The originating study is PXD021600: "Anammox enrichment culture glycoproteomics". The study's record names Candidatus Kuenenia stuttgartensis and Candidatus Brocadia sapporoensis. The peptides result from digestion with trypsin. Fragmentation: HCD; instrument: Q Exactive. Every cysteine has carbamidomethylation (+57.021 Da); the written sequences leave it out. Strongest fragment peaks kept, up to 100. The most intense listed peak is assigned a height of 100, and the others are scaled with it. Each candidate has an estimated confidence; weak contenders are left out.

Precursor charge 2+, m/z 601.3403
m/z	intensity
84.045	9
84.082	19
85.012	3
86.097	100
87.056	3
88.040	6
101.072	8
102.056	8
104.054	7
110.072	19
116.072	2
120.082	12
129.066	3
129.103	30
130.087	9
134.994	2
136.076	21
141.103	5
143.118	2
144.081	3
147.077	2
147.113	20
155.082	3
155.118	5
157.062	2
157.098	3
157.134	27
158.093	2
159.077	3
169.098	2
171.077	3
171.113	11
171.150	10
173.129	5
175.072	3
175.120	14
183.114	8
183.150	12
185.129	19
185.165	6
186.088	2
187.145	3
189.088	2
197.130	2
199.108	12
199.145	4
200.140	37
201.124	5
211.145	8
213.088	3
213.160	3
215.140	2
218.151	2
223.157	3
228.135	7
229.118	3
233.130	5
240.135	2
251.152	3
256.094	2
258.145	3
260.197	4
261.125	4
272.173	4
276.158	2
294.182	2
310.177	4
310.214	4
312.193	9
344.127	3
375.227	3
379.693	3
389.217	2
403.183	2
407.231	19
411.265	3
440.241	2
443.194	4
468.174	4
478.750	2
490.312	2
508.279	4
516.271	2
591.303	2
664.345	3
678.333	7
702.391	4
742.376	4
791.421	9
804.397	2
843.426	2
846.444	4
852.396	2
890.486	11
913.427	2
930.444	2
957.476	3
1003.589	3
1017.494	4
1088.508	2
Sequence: TPIVLSSEVEK
ID confidence: 0.99
Mods: none
Explained intensity: 39%
Backbone bonds with an ion: 8 of 10
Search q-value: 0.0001
Taxon: Kuenenia stuttgartiensis
Precursor neutral mass: 1200.666 Da
Fragment assignments: 84.045 E-18 immonium, 84.082 K-17 immonium, 86.097 L/I immonium, 102.056 E immonium, 129.103 y1-18, 130.087 y1-17, 147.113 y1, 171.113 a2, 199.108 b2, 258.145 y2-18, 276.158 y2, 294.182 b3-18, 310.214 int. PIV, 312.193 b3, 375.227 y3, 403.183 int. SSEV, 411.265 b4, 591.303 y5, 678.333 y6, 791.421 y7, 890.486 y8
Further peaks fit a co-eluting peptide: LASSTSFTPYK, charge 2, m/z 601.31; its peaks: 185.129 b2, 310.177 y2, 407.231 y3, 508.279 y4, 742.376 y6, 843.426 y7, 1017.494 y9